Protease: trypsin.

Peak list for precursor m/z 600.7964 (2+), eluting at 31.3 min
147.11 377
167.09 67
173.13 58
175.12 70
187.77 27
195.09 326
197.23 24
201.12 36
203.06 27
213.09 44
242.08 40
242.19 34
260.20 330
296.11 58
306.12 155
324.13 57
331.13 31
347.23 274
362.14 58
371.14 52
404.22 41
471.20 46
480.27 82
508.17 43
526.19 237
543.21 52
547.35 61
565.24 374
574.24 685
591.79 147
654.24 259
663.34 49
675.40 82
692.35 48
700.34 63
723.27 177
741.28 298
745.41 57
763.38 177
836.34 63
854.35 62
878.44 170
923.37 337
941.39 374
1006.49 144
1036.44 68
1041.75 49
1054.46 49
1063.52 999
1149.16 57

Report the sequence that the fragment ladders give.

The precursor at m/z 600.7964, charge 2+, has a neutral mass of 1199.578 Da.

The y ions, taken from the C-terminus, build up from water plus a proton (19.018):
y1 147.11: +128.09 = K
y2 260.20: +113.09 = L/I
y3 347.23: +87.03 = S
y5 547.35: +200.12 = a gap consistent with L/I + S, or T + V
y6 675.40: +128.05 = Q
y? 1006.49: +331.09 = unidentified residues
y? 1063.52: +57.03 = G
Remainder from the last y ion to MH+: 137.07 = H

b series, N-terminal residue first, counted from a proton (1.007):
b2 195.09: +194.08 = a gap consistent with G + H
b3 324.13: +129.04 = E
b5 526.19: +202.06 = a gap consistent with A + M, or C + V, or D + S
b6 654.24: +128.05 = Q
b7 741.28: +87.04 = S
b8 854.35: +113.07 = L/I
b9 941.39: +87.04 = S
b10 1054.46: +113.07 = L/I
Final b -> MH+ less water: 128.11 = K

These steps get as far as HGE<gap 202.06>QSLSLK, leaving the gaps open. Each L may be isoleucine.

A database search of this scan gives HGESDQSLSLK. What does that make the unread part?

202.06 = SD (calculated 202.059)
Total: 1199.578 Da calculated, 1199.578 Da from the precursor.

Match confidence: 99%
Identified fragments:
147.11 → y1
173.13 → internal SL-CO
195.09 → b2
201.12 → internal SL
203.06 → internal SD
242.19 → y2-H2O
260.20 → y2
306.12 → b3-H2O
324.13 → b3
331.13 → internal SDQ
347.23 → y3
362.14 → b7-H2O 2+
371.14 → b7 2+
471.20 → b9 2+
508.17 → b5-H2O
526.19 → b5
547.35 → y5
591.79 → p-H2O 2+
654.24 → b6
675.40 → y6
723.27 → b7-H2O
741.28 → b7
836.34 → b8-H2O
854.35 → b8
923.37 → b9-H2O
941.39 → b9
1006.49 → y9
1054.46 → b10
1063.52 → y10